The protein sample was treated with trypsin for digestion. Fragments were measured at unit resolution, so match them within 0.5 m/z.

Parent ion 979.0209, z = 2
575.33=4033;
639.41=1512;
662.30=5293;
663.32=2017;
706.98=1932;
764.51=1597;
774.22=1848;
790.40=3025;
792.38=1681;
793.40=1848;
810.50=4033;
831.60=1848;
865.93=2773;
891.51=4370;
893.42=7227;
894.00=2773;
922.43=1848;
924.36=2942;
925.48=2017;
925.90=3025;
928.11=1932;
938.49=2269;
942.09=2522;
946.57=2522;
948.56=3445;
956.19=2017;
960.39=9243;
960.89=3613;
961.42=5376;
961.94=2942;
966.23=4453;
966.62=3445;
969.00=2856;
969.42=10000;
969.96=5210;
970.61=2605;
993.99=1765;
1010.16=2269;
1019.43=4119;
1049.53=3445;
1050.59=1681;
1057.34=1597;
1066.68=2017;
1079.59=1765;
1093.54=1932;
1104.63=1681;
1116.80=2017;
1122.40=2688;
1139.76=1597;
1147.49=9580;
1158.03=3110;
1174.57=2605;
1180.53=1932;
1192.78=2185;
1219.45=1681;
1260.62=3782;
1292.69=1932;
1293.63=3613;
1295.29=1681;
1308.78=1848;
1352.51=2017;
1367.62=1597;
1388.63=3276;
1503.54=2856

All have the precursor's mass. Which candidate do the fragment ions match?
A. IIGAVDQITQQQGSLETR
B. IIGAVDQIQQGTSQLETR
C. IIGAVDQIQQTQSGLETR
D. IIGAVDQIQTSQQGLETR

IIGAVDQIQQTQSGLETR (C).

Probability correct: 0.99
Ions assigned: y10 1147.49 | y6 662.30 | parent-H2O^2 969.96 | y8 891.51 | y9 1019.43 | y5 575.33 | b8 810.50 | y11 1260.62 | b10-NH3 1049.53 | y12 1388.63 | y7 790.40 | y16^2 865.93 | b9 938.49 | y6 M+1 663.32 | b10 1066.68 | b8-NH3 793.40 | y17^2 922.43 | b8-H2O 792.38 | b10-NH3 M+1 1050.59